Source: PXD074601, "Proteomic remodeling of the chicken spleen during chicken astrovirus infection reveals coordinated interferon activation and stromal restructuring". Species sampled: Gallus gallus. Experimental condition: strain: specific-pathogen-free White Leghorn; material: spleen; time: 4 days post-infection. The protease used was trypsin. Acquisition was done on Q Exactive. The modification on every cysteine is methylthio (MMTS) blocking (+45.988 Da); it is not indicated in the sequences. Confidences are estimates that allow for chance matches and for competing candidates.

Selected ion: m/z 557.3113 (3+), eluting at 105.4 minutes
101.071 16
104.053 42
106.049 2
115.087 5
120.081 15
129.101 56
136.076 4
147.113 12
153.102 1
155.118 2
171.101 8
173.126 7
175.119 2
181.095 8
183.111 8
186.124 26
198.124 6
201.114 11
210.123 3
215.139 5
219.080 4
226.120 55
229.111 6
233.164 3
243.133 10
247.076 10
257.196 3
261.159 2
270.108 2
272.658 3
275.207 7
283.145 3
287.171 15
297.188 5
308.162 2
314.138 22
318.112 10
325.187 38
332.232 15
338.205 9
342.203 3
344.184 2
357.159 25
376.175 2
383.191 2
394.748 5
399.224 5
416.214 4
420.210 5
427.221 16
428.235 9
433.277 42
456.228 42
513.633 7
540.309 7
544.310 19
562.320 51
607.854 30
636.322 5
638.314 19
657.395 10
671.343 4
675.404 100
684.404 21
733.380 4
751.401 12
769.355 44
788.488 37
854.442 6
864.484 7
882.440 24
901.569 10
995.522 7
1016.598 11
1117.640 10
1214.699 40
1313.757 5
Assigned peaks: 147.113 = y1 | 275.207 = y2 | 332.232 = y3 | 433.277 = y4 | 562.320 = y5 | 675.404 = y6 | 338.205 = y6²⁺ | 788.488 = y7 | 394.748 = y7²⁺ | 901.569 = y8 | 1016.598 = y9 | 1117.640 = y10 | 1214.699 = y11 | 607.854 = y11²⁺ | 1313.757 = y12 | 513.633 = y14³⁺ | 357.159 = b3 | 456.228 = b4 | 769.355 = b7 | 882.440 = b8 | 995.522 = b9 | 129.101 = y1-H2O | 257.196 = y2-H2O | 544.310 = y5-H2O | 272.658 = y5-H2O²⁺ | 636.322 = b6-H2O | 428.235 = a4 | 854.442 = a8 | 186.124 = int GK | 198.124 = int PQ-CO | 215.139 = int LE-CO | 226.120 = int PQ | 243.133 = int LE | 287.171 = int TGK | 325.187 = int PQV | 342.203 = int DLL | 344.184 = int LET | 416.214 = int ETGK | 427.221 = int PTDL | 638.314 = int PQVPTD | 101.071 = immonium Q | 104.053 = immonium M
Best hit: MPQVPTDLLLETGKK
Chance of being right: 0.99
Modifications: none
Molecular formula: C74H128N18O23S
Calculated mass: 1668.9120 Da
Error: +0.0 ppm
Matched intensity: 80%
Protein: Albumin (ALB, P19121)
Protein's organism: Gallus gallus
Neutral mass: 1668.912 Da
Order taken from the database: P2-Q3